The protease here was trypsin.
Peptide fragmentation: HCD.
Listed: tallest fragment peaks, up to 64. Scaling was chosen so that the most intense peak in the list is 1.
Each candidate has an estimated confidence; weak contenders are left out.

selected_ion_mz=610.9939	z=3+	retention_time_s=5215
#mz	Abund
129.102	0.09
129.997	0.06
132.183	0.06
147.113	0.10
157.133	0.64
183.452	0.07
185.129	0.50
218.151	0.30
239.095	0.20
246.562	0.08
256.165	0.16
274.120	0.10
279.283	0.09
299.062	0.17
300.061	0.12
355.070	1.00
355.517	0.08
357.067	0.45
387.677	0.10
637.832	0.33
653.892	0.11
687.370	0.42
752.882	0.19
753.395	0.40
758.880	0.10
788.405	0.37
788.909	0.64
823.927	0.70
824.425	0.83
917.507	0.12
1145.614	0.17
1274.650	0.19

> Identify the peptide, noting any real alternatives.
ALAAMVEDLTERALEAK [confident]

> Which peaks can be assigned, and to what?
{"y15²⁺ iso1": 824.425, "y15²⁺": 823.927, "a2": 157.133, "y14²⁺ iso1": 788.909, "b2": 185.129, "y12²⁺": 687.370, "y14²⁺": 788.405, "y11²⁺": 637.832, "y2": 218.151, "y11": 1274.650, "y13²⁺": 752.882, "y10": 1145.614, "b3": 256.165, "y8": 917.507, "int AAM": 274.120, "y1": 147.113, "y1-H2O": 129.102}